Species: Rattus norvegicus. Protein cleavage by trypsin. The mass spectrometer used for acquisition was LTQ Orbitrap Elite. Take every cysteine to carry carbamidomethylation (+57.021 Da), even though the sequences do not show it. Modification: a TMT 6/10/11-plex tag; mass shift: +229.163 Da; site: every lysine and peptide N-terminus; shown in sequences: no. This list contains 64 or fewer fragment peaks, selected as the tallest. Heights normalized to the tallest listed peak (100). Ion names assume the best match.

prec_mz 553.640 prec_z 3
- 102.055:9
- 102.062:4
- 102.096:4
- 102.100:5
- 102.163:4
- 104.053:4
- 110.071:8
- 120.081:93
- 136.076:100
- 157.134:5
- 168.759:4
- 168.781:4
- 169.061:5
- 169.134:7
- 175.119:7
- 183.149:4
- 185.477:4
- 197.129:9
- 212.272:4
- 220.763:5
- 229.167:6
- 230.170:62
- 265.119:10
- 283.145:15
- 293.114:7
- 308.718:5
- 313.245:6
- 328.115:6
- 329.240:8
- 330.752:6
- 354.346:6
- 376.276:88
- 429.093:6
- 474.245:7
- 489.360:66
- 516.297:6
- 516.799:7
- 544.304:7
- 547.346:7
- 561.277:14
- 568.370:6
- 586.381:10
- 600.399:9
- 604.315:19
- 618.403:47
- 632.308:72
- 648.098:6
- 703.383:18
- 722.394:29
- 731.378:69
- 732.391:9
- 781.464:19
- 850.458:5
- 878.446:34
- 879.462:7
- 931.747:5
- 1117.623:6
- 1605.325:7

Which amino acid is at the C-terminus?
Lysine, i.e. K.

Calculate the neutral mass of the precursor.
Neutral mass = 3 × (m/z − 1.00728) = 1657.898 Da.

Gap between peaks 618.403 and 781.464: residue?
Gap of 163.061 observed, consistent with residue mass 163.063 for tyrosine (Y).

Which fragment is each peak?
y1 +K = 376.276, y2 +L = 489.360, y3 +E = 618.403, y4 +Y = 781.464, b2 +ED = 474.245, b3 +S = 561.277, b4 +A = 632.308, b5 +V = 731.378, b6 +F = 878.446, a4 = 604.315, a5 = 703.383, int(YE-CO) = 265.119, int(YE) = 293.114, immonium E = 102.055, immonium F = 120.081, immonium Y = 136.076, cleaved tag = 230.170

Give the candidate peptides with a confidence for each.
1) EDSAVFYELK | confident

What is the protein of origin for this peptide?
Probable ATP-dependent RNA helicase DDX23 (Ddx23, A6KC96), residues 770 to 779.

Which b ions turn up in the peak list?
b2, b3, b4, b5 and b6.

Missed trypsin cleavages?
There are none.